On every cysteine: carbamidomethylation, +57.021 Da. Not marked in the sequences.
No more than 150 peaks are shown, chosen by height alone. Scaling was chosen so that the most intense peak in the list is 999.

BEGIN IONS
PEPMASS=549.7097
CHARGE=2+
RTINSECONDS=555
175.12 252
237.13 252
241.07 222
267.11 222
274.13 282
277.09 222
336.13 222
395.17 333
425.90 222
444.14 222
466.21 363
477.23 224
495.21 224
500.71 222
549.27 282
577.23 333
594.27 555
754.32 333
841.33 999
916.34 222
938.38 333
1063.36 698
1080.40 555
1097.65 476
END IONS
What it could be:
  CPSCQAGM(diox)R [probable, 85%]
  other [outside chance, 15%]
Modified residues: dioxidation on M8
Elemental formula: C39H67N15O16S3
Theoretical neutral mass: 1097.4052 Da
Cleavages seen: 7 of 8
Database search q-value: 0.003
Neutral mass: 1097.405 Da
Assignments:
175.12: y(1)
395.17: y(3)
466.21: y(4)
577.23: y(5)-17
594.27: y(5)
754.32: y(6)
841.33: y(7)
938.38: y(8)

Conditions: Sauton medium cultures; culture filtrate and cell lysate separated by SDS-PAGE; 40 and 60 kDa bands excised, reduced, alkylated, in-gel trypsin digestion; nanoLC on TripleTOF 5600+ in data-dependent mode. Sample details: organism: Mycobacterium bovis BCG; medium: Sauton medium; extract: SDS-PAGE gel band, in-gel trypsin digest. The protease here was trypsin. Acquisition instrument: TripleTOF 5600.